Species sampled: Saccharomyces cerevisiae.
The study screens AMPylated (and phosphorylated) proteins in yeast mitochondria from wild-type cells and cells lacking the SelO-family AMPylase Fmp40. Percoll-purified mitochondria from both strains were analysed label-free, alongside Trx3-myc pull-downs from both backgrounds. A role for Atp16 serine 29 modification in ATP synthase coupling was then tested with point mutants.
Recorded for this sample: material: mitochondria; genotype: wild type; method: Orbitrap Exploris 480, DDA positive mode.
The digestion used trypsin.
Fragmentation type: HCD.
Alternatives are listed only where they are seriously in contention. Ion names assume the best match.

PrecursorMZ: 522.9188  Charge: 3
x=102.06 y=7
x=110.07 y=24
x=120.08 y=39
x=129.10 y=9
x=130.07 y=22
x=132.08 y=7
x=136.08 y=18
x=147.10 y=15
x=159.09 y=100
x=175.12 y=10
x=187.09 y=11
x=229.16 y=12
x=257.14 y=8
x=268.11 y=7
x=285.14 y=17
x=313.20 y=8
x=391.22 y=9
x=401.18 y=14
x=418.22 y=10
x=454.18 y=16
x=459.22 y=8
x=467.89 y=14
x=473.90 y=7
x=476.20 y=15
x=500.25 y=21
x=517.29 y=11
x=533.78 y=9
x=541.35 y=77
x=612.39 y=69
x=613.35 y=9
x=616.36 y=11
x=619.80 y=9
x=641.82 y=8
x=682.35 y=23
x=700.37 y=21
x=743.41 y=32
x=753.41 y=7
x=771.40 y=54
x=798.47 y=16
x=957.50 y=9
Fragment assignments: y1 +R (175.12) | y3 +GW (418.22) | y4 +V (517.29) | y5 +V (616.36) | y9^2 (533.78) | y11^2 +TD (641.82) | y12^3 +H (473.90) | b2 +FH (285.14) | b8^2 (476.20) | a2 (257.14) | Imm-H (110.07) | Imm-F (120.08) | Imm-W (159.09)
Top candidate: FHTDAIIDVVGWR + a calcium ion in place of two protons (+37.947 Da) (site open)
Probability correct: 70%
Close rivals: none of these, probability 30%
Measured neutral mass: 1565.735 Da